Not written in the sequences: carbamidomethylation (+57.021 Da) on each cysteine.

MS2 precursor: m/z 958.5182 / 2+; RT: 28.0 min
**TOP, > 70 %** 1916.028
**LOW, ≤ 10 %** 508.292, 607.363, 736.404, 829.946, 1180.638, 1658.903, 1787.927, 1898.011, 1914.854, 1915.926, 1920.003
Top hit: KEHLVEATNTEVKVYR (highly likely, 90%)
Formula: C84H138N24O27 | Mass error: +2.9 ppm | Backbone bonds with an ion: 5 of 15 | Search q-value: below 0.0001 | Precursor neutral mass: 1915.022 Da
Marked peaks: [(1180.638, "y10"), (1658.903, "y14"), (829.946, "y14^2+"), (1787.927, "y15 +E"), (508.292, "b4"), (607.363, "b5 +V"), (736.404, "b6 +E"), (1916.028, "prec")]

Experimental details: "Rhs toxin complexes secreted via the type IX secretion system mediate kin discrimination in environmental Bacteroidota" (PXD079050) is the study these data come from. The sample was obtained from Chryseobacterium nematophagum. Recorded for this sample: material: culture supernatant (secreted proteins); genotype: wild type; time: overnight culture; extract: TCA precipitation. Digestion protease: trypsin. Which instrument? timsTOF HT.